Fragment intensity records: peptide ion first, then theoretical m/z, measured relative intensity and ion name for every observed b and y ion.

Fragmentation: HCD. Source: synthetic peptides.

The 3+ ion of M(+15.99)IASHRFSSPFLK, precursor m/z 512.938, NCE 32
(147.113,25) = y1
(260.197,14) = y2
(261.127,8) = b2
(332.164,6) = b3
(356.682,1) = b6^2
(407.265,1) = y3
(419.196,1) = b4
(430.216,1) = b7^2
(473.732,3) = b8^2
(491.279,4) = y8^2
(504.318,6) = y4
(517.248,6) = b9^2
(559.809,7) = y9^2
(591.350,2) = y5
(603.325,28) = y10^2
(638.844,100) = y11^2
(678.382,2) = y6
(695.385,16) = y12^2
(712.356,1) = b6
(825.451,3) = y7
(859.424,1) = b7
(946.456,3) = b8
(1033.488,1) = b9
(1277.609,1) = b11

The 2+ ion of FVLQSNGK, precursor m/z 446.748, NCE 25
(147.113,9) = y1
(204.134,4) = y2
(247.144,31) = b2
(318.177,2) = y3
(323.680,9) = y6^2
(405.209,12) = y4
(533.268,13) = y5
(646.352,100) = y6
(745.420,11) = y7

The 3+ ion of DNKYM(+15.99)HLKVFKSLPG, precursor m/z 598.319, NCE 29
(173.092,100) = y2
(230.077,4) = b2
(286.176,6) = y3
(358.172,2) = b3
(403.169,4) = b6^2
(438.271,3) = y8^2
(459.711,2) = b7^2
(494.813,1) = y9^2
(501.303,1) = y5
(521.235,2) = b4
(523.758,4) = b8^2
(563.343,3) = y10^2
(573.292,5) = b9^2
(636.860,2) = y11^2
(646.826,2) = b10^2
(648.372,3) = y6
(710.874,4) = b11^2
(718.392,9) = y12^2
(747.440,4) = y7
(754.390,5) = b12^2
(782.439,5) = y13^2
(805.330,4) = b6
(810.932,16) = b13^2
(875.535,5) = y8
(918.414,3) = b7

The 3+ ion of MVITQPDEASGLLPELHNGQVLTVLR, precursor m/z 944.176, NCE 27
(175.119,2) = y1
(231.116,27) = b2
(288.203,1) = y2
(344.200,12) = b3
(387.271,1) = y3
(445.248,7) = b4
(488.319,1) = y4
(568.830,1) = y10^2
(573.307,7) = b5
(601.403,1) = y5
(625.372,1) = y11^2
(738.420,11) = y13^2
(794.962,4) = y14^2
(851.504,1) = y15^2
(880.015,4) = y16^2
(885.552,2) = y8
(923.531,7) = y17^2
(959.049,5) = y18^2
(999.595,3) = y9
(1023.571,4) = y19^2
(1081.084,3) = y20^2
(1129.611,100) = y21^2
(1136.653,4) = y10
(1193.640,5) = y22^2
(1242.604,1) = b12
(1244.164,12) = y23^2
(1249.738,1) = y11
(1300.706,4) = y24^2
(1475.833,16) = y13
(1588.917,3) = y14
(1759.022,1) = y16

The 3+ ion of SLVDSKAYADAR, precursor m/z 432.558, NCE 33
(175.119,11) = y1
(181.095,1) = y3^2
(201.123,28) = b2
(246.156,100) = y2
(298.145,1) = y5^2
(300.192,1) = b3
(361.183,7) = y3
(397.711,8) = y7^2
(432.220,20) = y4
(432.727,1) = b8^2
(441.227,19) = y8^2
(498.741,16) = y9^2
(548.275,12) = y10^2
(595.283,41) = y5
(666.321,75) = y6
(701.383,1) = b7
(794.416,6) = y7
(881.448,8) = y8
(996.474,5) = y9

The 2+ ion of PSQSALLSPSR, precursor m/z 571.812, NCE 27
(175.119,5) = y1
(185.092,35) = b2
(313.151,33) = b3
(359.204,38) = y3
(400.183,19) = b4
(446.236,88) = y4
(479.769,12) = y9^2
(523.285,2) = y10^2
(559.320,84) = y5
(584.304,28) = b6
(672.404,74) = y6
(697.388,20) = b7
(743.441,48) = y7
(784.420,7) = b8
(830.473,100) = y8
(958.532,51) = y9
(1045.564,60) = y10

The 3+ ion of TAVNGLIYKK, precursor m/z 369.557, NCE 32
(147.113,76) = y1
(173.092,74) = b2
(219.639,2) = y3^2
(275.208,78) = y2
(332.723,2) = y5^2
(361.234,6) = y6^2
(386.203,7) = b4
(418.255,14) = y7^2
(438.271,100) = y3
(443.225,15) = b5
(467.790,6) = y8^2
(503.308,4) = y9^2
(551.355,66) = y4
(664.439,10) = y5
(721.461,43) = y6
(835.504,56) = y7

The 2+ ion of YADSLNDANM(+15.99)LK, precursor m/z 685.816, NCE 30
(147.113,22) = y1
(235.108,66) = b2
(260.197,16) = y2
(350.135,36) = b3
(407.232,15) = y3
(437.167,18) = b4
(467.737,3) = y8^2
(521.275,21) = y4
(550.251,4) = b5
(592.312,33) = y5
(707.339,40) = y6
(821.382,100) = y7
(934.466,35) = y8
(1021.498,35) = y9
(1136.525,68) = y10
(1207.562,21) = y11

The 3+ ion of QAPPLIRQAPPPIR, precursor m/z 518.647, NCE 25
(175.119,1) = y1
(200.103,6) = b2
(241.658,1) = y4^2
(290.184,6) = y5^2
(297.156,1) = b3
(385.256,1) = y3
(388.742,3) = b7^2
(467.783,3) = y8^2
(482.309,4) = y4
(524.325,6) = y9^2
(579.361,11) = y5
(580.867,3) = y10^2
(629.393,33) = y11^2
(650.398,1) = y6
(677.919,100) = y12^2
(713.438,3) = y13^2

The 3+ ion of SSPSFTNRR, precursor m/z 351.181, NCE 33
(175.071,16) = b2
(175.119,79) = y1
(273.659,5) = y4^2
(347.193,15) = y5^2
(390.709,100) = y6^2
(439.236,62) = y7^2
(482.752,3) = y8^2
(546.311,6) = y4
(693.379,3) = y5
(780.411,6) = y6